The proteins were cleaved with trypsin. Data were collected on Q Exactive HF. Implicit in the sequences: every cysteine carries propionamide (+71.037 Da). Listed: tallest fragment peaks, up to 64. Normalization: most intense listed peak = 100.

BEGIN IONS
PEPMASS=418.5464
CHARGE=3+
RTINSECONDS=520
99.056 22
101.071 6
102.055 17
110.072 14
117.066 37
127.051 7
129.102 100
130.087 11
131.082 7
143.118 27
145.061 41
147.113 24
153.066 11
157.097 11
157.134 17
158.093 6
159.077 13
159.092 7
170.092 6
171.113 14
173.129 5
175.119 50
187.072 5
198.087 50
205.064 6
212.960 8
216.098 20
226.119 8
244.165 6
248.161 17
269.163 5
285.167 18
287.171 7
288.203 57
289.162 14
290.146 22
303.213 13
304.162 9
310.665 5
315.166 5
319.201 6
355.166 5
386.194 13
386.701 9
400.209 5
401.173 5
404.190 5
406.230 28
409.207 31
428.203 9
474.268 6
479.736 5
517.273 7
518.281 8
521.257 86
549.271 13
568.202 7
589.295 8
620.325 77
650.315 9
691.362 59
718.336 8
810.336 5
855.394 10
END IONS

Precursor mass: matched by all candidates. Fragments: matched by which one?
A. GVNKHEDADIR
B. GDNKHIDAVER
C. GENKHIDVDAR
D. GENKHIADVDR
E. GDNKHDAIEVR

(A)

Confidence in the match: high, 99%
Annotation:
ion	m/z
y1	175.119
y2	288.203
y4	474.268
y5	589.295
y6	718.336
y7	855.394
y7 2+	428.203
y9 2+	549.271
b2	157.097
y1-NH3	158.093
b5-H2O	518.281
a2	129.102
immonium E	102.055
immonium H	110.072
Further peaks fit a co-eluting peptide: GSAVDSATK, charge 2, m/z 418.21; its peaks: b2 145.061, y1 147.113, b3 216.098, y2 248.161, b4 315.166, y4 406.230, y5 521.257, y6 620.325, y7 691.362